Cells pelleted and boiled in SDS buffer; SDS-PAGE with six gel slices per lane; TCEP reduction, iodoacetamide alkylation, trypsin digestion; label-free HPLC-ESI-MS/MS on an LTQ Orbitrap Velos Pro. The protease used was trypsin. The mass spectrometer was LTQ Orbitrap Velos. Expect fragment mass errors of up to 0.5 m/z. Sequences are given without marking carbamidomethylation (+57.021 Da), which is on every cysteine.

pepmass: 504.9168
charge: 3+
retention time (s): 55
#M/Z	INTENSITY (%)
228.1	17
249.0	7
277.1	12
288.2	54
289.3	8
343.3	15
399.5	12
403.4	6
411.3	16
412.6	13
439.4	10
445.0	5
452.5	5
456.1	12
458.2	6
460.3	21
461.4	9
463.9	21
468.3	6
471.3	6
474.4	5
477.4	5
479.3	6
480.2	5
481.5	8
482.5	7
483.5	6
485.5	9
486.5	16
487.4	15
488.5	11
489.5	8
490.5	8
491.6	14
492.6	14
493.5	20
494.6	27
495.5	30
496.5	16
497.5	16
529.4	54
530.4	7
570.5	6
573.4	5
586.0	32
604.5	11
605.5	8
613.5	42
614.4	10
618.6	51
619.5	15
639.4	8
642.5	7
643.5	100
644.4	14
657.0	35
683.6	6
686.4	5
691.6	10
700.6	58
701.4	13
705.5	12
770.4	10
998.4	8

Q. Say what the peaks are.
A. y2 = 288.2; y3 = 403.4; y4 = 460.3; y5 = 573.4; y7++ = 399.5; y8++ = 463.9; y9++ = 529.4; y10++ = 586.0; y11++ = 643.5; y12++ = 700.6; b2 = 228.1; b3 = 343.3; b4 = 456.1; b11++ = 613.5; b11-H2O++ = 604.5

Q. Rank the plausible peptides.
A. LNDLMESHIGDIR - near certain, 99%

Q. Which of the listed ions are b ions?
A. b2, b3, b4 and b11.

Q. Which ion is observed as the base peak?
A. Assignment for m/z 643.5: y11++, i.e. the last 11 residues (DLMESHIGDIR), charge 2+.

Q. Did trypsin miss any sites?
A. Missed sites: 0.

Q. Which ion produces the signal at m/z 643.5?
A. That's y11++ at m/z 643.5, in other words the last 11 residues (DLMESHIGDIR), charge 2+.